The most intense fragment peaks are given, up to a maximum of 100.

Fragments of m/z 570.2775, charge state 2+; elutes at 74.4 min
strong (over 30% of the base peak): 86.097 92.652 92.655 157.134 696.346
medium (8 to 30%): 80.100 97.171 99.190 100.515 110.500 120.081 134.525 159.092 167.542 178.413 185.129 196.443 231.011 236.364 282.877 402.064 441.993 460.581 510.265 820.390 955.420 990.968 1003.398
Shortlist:
1. LASGDWFTSR (confidence 90%)
Modifications: none
Formula: C51H74N14O16
Precursor mass error: -0.2 ppm
Bond coverage: 3 of 9
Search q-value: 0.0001
Source protein: Protein phosphatase 2, regulatory subunit A, beta b (PPP2R1B, A0A671WF64)
Neutral mass: 1138.540 Da
Peak assignments: 510.265 -> y4, 696.346 -> y5, 955.420 -> y8, 185.129 -> b2, 157.134 -> a2, 86.097 -> immonium L/I, 120.081 -> immonium F, 159.092 -> immonium W

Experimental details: The material is from Sparus aurata. Conditions of this sample: material: skin mucus; treatment: hypoxia. Cleaved with trypsin. Spectrometer: Q Exactive.